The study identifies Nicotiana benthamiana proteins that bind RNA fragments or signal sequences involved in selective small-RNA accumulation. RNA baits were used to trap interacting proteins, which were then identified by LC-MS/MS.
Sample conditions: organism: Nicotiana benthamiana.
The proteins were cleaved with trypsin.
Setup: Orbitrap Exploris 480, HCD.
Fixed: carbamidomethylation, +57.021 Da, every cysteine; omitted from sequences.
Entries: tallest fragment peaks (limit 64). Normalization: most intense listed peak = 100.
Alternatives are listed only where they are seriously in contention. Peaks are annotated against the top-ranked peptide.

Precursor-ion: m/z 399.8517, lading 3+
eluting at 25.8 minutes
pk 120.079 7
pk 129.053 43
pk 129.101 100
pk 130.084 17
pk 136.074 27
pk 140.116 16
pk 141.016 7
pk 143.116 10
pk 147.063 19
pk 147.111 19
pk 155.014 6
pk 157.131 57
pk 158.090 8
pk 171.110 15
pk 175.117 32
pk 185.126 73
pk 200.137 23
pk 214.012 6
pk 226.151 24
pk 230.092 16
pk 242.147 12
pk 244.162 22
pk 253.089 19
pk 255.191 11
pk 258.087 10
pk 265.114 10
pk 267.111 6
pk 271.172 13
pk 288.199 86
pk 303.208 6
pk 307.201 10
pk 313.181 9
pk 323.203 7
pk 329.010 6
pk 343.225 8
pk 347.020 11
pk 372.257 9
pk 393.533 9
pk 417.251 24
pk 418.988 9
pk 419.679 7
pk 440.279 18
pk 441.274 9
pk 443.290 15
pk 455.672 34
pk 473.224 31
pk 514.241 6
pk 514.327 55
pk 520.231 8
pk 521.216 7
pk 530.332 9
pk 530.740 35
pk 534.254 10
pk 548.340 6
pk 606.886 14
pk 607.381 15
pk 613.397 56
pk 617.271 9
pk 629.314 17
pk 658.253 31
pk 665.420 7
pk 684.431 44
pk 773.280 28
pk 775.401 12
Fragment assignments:
| m/z | ion |
|---|---|
| 175.117 | y1 +R |
| 288.199 | y2 +L |
| 629.314 | y5 +PED |
| 473.224 | y7 2+ +CR |
| 530.740 | y8 2+ +D |
| 253.089 | b2 +HD |
| 455.672 | b7 2+ |
| 158.090 | y1-NH3 |
| 271.172 | y2-NH3 |
Candidate sequences:
  HDCRPEDLR (98%)
Chemical formula: C47H76N18O17S
Bond coverage: 5 of 8
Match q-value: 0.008
Observed mass: 1196.533 Da
Residues the ladder does not order: C3-R4, P5-D7